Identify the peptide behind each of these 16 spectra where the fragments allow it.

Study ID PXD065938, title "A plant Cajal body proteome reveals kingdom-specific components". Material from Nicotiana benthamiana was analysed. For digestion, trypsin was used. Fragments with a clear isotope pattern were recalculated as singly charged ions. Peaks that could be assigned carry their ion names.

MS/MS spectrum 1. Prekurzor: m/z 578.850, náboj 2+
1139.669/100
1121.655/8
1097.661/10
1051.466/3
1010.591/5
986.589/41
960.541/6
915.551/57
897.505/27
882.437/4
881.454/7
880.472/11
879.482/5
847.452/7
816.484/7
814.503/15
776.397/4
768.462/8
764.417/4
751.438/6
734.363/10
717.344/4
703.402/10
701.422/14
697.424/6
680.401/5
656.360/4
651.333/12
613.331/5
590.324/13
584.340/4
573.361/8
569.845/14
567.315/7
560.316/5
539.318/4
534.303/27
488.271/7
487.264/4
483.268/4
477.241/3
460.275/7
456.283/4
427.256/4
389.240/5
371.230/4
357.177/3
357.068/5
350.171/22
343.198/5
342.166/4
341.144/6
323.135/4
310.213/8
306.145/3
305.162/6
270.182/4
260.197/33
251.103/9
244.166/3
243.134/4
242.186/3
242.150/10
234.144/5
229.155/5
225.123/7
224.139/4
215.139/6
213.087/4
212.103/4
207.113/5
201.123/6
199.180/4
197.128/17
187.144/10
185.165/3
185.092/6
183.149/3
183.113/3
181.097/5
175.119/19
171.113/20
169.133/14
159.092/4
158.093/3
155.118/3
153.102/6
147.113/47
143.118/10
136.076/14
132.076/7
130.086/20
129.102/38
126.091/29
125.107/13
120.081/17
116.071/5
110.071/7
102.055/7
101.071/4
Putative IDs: no reliable match
Measured neutral mass: 1155.685 Da

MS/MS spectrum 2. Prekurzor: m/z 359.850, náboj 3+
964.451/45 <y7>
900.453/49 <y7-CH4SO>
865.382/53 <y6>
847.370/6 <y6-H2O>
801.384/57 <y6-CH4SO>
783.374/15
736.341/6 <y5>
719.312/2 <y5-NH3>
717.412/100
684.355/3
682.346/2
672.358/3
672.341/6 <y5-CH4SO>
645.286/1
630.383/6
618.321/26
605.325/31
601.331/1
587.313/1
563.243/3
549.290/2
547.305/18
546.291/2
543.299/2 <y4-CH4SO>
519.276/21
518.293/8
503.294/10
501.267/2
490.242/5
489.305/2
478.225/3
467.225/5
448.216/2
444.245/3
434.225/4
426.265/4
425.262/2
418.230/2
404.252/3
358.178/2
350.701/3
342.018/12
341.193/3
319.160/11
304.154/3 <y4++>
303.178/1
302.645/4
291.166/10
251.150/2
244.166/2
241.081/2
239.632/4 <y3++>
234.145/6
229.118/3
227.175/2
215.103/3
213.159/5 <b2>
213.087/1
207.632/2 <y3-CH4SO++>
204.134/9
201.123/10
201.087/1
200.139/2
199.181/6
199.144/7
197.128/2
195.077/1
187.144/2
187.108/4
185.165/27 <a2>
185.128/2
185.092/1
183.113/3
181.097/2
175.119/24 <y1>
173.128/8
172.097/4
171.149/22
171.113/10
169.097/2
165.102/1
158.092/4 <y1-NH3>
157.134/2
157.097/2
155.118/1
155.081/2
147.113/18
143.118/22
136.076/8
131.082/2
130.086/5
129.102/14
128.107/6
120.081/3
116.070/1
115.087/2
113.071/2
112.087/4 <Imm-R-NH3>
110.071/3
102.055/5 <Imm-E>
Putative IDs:
  LVEEEM(ox)RR, probability 0.90
PTMs: oxidation on M6; Intensity explained: 36%; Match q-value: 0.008; Measured neutral mass: 1076.528 Da; Residues whose order the peaks leave open: M6-R7

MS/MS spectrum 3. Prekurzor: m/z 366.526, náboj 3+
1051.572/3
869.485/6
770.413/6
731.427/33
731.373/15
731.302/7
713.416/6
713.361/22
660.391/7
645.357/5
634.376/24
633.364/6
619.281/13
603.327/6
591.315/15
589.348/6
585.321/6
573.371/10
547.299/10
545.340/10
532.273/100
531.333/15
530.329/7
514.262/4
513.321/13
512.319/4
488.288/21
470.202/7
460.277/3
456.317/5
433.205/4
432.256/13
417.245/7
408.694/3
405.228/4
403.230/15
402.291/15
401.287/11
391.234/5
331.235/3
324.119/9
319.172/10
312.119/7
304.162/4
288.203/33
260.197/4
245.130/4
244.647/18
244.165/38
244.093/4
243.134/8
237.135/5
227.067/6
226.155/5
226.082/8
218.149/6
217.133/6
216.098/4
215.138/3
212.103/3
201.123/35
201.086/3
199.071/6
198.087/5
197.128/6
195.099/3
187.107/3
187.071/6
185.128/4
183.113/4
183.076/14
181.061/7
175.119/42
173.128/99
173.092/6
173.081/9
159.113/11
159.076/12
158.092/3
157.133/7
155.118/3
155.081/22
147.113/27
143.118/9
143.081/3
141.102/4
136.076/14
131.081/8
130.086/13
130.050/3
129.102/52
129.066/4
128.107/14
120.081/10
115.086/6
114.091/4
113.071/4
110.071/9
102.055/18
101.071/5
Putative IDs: unidentified
Measured neutral mass: 1096.556 Da

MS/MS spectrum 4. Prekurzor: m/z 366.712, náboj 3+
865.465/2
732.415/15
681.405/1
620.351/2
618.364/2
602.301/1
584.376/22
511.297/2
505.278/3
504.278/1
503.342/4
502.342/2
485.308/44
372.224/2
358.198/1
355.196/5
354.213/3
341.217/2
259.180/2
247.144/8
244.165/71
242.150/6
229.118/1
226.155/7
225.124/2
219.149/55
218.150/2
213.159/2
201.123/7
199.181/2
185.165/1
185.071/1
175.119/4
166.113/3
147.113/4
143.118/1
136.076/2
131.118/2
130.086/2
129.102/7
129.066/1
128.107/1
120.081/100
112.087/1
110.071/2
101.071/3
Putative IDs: no reliable match
Measured neutral mass: 1097.114 Da

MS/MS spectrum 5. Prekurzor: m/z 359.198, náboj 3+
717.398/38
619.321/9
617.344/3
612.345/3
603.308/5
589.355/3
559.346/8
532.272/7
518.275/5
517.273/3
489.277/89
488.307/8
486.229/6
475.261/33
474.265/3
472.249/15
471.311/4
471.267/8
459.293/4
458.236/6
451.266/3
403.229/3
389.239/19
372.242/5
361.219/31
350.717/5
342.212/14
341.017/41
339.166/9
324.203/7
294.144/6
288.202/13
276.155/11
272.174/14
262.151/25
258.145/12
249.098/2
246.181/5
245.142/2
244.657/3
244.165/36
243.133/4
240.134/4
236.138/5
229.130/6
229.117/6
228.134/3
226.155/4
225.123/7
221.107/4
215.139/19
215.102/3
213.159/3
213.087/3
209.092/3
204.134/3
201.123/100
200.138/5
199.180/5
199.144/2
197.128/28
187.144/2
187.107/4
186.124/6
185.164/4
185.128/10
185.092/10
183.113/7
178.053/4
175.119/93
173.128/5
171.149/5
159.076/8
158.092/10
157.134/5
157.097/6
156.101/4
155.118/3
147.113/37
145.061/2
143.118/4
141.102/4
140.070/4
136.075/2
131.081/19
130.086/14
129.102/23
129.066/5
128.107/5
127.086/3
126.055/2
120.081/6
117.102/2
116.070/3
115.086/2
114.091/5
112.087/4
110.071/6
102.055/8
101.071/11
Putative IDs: no confident match
Measured neutral mass: 1074.572 Da

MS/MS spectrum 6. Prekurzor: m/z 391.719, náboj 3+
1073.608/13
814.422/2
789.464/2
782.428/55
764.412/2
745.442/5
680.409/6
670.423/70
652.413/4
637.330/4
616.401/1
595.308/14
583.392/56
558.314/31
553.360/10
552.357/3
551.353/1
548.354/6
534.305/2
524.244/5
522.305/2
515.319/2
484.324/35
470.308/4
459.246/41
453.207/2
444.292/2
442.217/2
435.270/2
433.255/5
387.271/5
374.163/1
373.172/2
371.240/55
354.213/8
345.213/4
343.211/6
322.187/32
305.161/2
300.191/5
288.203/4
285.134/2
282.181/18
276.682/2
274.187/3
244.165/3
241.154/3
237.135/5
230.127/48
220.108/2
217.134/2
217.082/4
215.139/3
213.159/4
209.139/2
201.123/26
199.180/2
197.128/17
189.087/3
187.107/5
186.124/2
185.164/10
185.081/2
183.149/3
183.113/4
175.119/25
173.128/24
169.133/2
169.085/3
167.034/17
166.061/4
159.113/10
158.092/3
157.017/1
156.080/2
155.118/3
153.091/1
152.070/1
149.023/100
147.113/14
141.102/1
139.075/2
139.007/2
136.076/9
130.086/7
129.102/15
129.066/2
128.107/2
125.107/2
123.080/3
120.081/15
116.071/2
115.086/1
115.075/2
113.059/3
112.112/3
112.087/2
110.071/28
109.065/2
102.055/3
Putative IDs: none found
Measured neutral mass: 1172.135 Da

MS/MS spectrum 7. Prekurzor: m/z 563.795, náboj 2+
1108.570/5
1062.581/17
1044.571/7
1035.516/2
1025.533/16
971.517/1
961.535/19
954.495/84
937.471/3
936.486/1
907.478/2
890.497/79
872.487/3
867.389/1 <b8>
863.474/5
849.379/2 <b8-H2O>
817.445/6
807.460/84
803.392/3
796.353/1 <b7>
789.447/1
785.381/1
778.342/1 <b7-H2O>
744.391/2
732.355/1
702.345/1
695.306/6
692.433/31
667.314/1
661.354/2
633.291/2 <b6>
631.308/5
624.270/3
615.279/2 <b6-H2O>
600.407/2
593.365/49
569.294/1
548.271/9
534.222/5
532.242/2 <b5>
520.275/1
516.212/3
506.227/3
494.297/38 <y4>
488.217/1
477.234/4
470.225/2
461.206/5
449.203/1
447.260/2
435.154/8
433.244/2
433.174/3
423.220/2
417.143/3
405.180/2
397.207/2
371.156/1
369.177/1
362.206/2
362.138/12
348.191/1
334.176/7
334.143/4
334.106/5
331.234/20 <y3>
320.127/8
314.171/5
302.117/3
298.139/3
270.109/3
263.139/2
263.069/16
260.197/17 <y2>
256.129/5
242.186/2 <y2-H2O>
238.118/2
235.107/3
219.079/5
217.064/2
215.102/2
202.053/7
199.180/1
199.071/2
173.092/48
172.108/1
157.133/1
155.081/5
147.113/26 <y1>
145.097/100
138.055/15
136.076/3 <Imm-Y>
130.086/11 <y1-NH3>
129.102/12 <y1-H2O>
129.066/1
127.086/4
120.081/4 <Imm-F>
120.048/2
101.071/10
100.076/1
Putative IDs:
  DPTAFTYAIK, probability 0.35
Measured neutral mass: 1125.575 Da

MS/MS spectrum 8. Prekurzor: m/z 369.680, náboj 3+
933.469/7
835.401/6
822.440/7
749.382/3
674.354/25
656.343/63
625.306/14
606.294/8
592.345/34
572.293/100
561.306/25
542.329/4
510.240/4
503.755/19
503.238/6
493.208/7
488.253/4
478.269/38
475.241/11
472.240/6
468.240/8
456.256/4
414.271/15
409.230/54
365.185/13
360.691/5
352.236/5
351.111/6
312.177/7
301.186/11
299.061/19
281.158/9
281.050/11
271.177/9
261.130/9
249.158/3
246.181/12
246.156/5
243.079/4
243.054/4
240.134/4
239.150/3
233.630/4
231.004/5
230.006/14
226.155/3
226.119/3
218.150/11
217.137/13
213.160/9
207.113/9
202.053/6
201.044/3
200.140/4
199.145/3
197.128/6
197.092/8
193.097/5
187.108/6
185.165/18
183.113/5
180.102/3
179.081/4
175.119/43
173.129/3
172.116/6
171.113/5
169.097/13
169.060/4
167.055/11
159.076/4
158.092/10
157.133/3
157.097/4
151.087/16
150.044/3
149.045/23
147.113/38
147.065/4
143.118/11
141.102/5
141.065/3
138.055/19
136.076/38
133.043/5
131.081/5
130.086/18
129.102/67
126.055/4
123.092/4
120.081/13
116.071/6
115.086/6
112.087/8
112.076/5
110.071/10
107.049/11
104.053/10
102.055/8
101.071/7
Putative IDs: unknown
Measured neutral mass: 1106.018 Da

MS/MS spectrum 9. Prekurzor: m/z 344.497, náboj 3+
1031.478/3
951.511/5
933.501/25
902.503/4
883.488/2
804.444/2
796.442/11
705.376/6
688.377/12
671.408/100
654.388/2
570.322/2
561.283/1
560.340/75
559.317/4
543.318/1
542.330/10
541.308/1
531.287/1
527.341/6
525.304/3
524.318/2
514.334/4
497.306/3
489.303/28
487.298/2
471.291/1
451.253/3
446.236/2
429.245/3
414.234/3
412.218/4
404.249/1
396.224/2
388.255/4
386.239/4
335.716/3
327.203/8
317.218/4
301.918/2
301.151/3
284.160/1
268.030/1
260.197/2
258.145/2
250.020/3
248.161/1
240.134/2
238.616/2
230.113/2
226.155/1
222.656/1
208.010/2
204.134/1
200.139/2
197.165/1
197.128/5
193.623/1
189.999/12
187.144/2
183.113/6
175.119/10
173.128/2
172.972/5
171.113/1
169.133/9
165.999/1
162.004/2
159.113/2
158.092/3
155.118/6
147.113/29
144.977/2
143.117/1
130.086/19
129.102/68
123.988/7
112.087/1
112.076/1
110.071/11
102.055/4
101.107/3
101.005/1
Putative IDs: no peptide assigned
Measured neutral mass: 1030.469 Da

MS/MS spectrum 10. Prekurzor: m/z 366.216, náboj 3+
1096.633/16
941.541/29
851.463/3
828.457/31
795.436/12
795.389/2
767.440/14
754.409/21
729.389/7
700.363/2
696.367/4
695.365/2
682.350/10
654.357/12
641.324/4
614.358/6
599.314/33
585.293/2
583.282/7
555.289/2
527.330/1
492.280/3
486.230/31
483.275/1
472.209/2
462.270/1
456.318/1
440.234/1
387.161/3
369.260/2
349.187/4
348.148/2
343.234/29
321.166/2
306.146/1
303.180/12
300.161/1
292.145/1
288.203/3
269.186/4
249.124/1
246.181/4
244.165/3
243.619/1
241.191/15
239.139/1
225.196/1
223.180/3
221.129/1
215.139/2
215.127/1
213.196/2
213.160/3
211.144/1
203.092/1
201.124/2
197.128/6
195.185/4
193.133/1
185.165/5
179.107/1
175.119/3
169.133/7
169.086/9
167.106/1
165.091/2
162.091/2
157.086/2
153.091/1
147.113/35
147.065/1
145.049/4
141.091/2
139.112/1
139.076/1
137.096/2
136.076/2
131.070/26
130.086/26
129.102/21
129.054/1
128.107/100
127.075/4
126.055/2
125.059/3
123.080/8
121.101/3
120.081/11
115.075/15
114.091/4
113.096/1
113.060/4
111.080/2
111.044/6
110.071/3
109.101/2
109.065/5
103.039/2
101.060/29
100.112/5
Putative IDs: not identified
Measured neutral mass: 1095.626 Da

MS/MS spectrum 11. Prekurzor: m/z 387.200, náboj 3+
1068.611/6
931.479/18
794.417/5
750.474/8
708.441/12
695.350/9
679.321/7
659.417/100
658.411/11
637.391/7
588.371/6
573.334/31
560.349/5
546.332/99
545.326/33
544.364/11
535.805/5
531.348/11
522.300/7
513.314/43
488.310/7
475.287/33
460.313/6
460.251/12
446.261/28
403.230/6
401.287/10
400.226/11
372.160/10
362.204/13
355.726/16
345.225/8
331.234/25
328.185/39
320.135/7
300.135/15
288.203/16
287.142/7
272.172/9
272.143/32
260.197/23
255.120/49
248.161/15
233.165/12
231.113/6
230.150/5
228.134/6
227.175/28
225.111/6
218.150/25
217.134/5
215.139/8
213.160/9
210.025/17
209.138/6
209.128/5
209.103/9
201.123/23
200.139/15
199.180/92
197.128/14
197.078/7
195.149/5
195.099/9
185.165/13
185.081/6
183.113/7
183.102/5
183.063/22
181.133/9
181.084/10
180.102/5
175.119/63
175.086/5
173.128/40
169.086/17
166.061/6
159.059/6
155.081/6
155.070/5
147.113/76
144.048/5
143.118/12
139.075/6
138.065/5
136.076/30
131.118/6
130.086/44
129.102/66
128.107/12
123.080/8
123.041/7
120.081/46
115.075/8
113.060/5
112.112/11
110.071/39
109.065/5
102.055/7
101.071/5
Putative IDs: unassigned
Measured neutral mass: 1158.578 Da

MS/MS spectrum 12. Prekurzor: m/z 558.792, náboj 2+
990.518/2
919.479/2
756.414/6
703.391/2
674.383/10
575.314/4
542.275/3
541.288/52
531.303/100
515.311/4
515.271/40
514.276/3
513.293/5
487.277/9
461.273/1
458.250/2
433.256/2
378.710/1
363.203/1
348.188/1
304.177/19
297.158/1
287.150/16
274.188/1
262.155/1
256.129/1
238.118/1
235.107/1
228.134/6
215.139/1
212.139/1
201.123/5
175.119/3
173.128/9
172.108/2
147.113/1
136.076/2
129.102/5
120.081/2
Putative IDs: not identified
Measured neutral mass: 1115.569 Da

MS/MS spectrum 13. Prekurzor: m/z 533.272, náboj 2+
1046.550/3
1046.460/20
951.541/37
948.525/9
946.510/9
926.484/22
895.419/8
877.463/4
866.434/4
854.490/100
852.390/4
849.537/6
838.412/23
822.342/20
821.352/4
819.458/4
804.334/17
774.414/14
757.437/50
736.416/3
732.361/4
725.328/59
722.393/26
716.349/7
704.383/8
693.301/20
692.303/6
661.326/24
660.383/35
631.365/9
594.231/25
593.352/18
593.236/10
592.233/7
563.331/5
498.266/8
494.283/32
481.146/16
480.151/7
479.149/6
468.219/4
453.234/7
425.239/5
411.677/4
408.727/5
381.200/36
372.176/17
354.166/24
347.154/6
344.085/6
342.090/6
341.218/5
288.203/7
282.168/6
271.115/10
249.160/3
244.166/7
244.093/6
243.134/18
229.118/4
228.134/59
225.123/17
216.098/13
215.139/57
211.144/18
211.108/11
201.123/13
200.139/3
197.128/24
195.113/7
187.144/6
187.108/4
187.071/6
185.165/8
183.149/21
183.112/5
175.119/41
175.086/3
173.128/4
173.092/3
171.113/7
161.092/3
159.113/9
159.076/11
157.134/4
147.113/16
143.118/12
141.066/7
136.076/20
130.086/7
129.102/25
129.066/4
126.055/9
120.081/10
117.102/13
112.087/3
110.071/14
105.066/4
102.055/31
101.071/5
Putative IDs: no peptide assigned
Measured neutral mass: 1064.529 Da

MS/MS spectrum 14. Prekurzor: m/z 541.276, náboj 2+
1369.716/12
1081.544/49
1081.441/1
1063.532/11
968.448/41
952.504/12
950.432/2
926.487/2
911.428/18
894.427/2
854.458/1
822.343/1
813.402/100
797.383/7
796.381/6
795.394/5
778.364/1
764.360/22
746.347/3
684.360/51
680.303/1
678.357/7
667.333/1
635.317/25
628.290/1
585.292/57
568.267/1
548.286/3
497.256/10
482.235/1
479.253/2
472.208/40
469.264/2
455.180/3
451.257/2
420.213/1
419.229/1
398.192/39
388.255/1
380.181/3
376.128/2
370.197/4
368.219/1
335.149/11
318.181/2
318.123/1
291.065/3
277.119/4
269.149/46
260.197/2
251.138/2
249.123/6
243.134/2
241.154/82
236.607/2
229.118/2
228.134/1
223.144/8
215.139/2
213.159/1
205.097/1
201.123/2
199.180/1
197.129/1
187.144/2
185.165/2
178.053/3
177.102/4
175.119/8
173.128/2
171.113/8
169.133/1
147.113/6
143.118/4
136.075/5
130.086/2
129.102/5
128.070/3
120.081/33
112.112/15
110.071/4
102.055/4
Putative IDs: no reliable match
Measured neutral mass: 1080.537 Da

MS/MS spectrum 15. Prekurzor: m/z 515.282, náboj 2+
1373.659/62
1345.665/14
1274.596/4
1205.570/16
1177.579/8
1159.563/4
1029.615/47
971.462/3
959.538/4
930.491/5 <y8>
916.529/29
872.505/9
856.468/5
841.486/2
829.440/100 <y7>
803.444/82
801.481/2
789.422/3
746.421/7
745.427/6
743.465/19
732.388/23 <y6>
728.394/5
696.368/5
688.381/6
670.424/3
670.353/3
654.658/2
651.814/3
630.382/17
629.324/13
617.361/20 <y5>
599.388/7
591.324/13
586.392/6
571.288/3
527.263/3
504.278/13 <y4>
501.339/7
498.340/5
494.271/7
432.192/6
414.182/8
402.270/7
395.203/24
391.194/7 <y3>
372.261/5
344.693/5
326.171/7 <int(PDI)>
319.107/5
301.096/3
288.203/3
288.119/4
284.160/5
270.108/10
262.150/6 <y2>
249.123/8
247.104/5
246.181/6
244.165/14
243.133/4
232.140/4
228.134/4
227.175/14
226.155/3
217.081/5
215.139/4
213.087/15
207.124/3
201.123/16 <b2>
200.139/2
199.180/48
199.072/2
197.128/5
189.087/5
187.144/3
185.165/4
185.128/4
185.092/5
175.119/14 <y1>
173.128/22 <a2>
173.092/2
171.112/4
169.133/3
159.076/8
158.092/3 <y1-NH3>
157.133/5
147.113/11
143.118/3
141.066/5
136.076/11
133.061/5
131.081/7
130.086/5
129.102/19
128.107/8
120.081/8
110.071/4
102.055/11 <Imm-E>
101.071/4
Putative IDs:
  VTPDIIESR, probability 0.99
PTMs: none; Intensity explained: 24%; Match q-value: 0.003; Measured neutral mass: 1028.549 Da; Residues whose order the peaks leave open: none

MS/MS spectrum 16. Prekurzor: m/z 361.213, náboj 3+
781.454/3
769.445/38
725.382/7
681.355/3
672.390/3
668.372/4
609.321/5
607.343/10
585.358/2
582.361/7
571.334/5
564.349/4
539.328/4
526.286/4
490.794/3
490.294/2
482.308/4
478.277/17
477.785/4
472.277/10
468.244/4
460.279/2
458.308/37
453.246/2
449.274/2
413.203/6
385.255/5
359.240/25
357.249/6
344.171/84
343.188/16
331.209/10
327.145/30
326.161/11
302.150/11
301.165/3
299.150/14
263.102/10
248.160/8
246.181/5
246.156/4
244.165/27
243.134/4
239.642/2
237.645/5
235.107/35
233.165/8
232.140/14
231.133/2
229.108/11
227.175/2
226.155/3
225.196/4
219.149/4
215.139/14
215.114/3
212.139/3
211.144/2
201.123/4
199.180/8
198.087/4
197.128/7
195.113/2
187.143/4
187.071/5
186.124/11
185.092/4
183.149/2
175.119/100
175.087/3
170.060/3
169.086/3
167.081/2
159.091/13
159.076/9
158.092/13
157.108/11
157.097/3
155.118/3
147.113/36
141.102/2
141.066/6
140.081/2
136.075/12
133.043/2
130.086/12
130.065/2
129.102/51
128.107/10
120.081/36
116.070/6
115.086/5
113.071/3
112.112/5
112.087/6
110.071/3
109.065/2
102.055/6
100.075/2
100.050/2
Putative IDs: not identified
Measured neutral mass: 1080.617 Da